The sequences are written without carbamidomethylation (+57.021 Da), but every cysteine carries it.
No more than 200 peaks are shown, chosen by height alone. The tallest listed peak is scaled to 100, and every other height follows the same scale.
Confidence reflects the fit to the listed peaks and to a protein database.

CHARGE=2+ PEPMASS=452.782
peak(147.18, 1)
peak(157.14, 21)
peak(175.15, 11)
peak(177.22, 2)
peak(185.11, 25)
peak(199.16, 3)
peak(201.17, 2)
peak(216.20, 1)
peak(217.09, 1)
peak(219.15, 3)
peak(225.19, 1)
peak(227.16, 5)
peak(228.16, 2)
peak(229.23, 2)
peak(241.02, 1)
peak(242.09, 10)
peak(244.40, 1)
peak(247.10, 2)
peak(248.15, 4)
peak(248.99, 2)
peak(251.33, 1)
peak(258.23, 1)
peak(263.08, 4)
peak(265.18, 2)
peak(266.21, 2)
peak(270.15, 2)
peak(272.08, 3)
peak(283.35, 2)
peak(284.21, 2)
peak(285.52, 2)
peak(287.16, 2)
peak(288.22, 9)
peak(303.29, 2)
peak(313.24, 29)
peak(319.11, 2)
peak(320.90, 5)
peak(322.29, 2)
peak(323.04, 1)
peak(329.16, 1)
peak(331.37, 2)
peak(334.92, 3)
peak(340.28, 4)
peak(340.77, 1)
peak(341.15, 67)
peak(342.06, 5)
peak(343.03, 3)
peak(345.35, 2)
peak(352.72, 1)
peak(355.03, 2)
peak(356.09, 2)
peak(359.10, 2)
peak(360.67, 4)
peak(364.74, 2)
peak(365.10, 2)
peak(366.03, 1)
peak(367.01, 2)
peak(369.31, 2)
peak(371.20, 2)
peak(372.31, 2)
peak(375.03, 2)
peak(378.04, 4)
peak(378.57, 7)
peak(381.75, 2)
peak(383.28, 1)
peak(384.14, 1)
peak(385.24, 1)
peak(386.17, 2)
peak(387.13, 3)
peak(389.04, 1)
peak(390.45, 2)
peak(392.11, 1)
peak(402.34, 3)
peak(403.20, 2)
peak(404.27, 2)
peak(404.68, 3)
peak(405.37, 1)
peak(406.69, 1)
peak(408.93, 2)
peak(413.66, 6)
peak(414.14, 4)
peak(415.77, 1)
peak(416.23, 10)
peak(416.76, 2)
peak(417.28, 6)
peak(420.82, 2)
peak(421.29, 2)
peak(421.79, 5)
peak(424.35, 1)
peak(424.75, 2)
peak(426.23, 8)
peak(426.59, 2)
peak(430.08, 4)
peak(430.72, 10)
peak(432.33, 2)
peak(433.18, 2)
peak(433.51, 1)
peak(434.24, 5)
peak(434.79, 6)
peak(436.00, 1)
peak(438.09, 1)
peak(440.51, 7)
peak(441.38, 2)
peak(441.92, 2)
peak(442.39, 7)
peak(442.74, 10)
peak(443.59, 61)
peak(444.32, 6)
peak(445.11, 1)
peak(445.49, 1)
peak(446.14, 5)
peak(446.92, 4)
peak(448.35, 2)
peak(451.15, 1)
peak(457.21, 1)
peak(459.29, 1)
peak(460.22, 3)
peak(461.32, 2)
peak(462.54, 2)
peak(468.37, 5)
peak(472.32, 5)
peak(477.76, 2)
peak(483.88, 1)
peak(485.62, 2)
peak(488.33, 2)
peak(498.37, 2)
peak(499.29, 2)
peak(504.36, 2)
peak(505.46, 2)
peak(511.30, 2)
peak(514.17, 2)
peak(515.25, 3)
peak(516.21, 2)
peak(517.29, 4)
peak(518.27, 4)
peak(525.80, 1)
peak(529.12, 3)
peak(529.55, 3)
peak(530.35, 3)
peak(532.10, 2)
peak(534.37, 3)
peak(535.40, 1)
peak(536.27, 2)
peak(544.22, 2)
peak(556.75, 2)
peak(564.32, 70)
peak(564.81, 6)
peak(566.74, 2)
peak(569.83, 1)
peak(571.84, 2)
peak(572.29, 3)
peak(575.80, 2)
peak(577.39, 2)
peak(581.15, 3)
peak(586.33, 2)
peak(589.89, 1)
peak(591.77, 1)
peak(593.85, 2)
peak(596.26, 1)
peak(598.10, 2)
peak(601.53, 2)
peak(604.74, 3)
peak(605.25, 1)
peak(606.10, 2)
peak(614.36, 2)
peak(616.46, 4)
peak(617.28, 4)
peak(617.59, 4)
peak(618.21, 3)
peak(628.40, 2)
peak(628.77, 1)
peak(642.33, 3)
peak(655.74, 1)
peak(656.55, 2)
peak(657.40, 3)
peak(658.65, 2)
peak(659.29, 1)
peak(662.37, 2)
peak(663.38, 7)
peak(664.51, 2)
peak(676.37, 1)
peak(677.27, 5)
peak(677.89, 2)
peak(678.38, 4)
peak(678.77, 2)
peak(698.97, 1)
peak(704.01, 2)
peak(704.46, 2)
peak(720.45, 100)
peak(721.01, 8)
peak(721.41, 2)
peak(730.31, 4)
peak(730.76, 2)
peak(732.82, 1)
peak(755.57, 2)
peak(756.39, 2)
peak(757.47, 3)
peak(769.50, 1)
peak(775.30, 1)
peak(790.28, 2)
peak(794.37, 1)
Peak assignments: 175.15 y1 +R | 288.22 y2 +L | 564.32 y4 +LY | 663.38 y5 +V | 720.45 y6 +G | 185.11 b2 +AL | 242.09 b3 +G | 341.15 b4 +V | 617.28 b6 +LY | 157.14 a2 | 313.24 a4 | 443.59 prec-H2O++ | 664.51 y5 M+1
Likeliest peptide: ALGVLYLR - confident
Calculated mass: 903.5542 Da | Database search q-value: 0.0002 | Protein match: Pre-mRNA-splicing factor 38 (AB1Y20_015713, A0AB34K295) | Position in protein: 154-161 | Taxon: Prymnesium parvum | Order not fixed by the main ion series: A1-L2, L5-Y6

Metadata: Sample source (organism): Prymnesium parvum. The sample: strain: 12B1; material: lyophilized cell pellet; extract: tryptic peptides (urea/SDS lysate). Peptides were produced with trypsin as the protease. Instrument = Orbitrap Fusion; fragmentation = CID. Fragment m/z values are accurate only to about 0.5.